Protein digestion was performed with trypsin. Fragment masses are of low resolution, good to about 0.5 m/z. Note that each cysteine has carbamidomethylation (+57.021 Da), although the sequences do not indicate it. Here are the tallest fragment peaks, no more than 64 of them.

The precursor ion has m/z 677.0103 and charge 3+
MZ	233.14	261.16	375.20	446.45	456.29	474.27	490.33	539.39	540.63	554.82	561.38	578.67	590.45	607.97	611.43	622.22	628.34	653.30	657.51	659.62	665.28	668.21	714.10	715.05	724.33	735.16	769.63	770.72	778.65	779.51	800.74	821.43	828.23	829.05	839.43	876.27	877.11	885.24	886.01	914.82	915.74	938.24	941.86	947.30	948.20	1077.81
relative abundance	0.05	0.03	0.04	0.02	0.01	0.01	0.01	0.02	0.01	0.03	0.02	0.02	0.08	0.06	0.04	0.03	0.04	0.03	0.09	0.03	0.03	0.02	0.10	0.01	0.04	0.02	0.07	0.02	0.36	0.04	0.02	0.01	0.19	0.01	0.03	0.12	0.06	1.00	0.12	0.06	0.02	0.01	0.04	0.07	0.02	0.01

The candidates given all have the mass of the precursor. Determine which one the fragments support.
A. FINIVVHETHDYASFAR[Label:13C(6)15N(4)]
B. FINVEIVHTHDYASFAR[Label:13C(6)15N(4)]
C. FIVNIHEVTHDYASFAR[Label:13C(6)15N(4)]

Choose B, FINVEIVHTHDYASFAR[Label:13C(6)15N(4)]. Series b and y, matched ions: 14 for A, 19 for B and 14 for C.

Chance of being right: 99%
Explained peaks:
ion	m/z
a2	233.14
b2	261.16
b3	375.20
b4	474.27
y9²⁺	539.39
y15³⁺	590.45
y10²⁺	607.97
b11²⁺	653.30
y11²⁺	657.51
y12²⁺	714.10
y6	724.33
b12²⁺	735.16
y13²⁺	778.65
y14²⁺	828.23
y7	839.43
y15-H2O²⁺ or y15-NH3²⁺	876.27
y15²⁺	885.24